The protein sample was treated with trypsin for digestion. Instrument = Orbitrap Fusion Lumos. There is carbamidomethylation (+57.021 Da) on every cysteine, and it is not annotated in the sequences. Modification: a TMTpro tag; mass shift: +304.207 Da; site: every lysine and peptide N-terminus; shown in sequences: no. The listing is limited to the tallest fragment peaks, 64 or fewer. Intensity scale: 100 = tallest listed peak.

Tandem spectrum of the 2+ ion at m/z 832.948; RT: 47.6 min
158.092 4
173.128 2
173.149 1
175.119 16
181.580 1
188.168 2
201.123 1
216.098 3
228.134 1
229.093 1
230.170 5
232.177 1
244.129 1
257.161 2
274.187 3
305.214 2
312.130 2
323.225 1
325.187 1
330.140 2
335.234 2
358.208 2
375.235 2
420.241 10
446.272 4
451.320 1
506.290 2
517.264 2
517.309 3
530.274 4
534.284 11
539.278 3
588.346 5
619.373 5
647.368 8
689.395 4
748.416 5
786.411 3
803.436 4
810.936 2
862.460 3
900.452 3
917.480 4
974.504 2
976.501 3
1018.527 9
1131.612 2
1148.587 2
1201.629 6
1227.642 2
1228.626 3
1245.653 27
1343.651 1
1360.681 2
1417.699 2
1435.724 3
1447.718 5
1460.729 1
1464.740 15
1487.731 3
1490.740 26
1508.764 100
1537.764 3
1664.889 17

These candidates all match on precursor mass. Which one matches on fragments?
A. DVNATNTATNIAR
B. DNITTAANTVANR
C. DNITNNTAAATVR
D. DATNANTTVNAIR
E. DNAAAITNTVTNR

The answer is C.

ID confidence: firm, 99%
Ions assigned:
* 158.092 = y1-NH3
* 173.128 = int(TV-CO)
* 175.119 = y1
* 201.123 = int(TV)
* 216.098 = int(TN)
* 228.134 = int(NI)
* 229.093 = int(NN)
* 244.129 = int(TAA)
* 257.161 = y2-NH3
* 274.187 = y2
* 305.214 = cleaved tag
* 312.130 = int(TNN-H2O)
* 330.140 = int(TNN)
* 358.208 = y3-NH3
* 375.235 = y3
* 420.241 = b1
* 446.272 = y4
* 506.290 = a2
* 517.309 = y5
* 534.284 = b2
* 588.346 = y6
* 619.373 = a3
* 647.368 = b3
* 689.395 = y7
* 748.416 = b4
* 786.411 = y8-NH3
* 803.436 = y8
* 862.460 = b5
* 900.452 = y9-NH3
* 917.480 = y9
* 976.501 = b6
* 1018.527 = y10
* 1131.612 = y11
* 1148.587 = b8
* 1227.642 = y12-H2O
* 1228.626 = y12-NH3
* 1245.653 = y12
* 1664.889 = precursor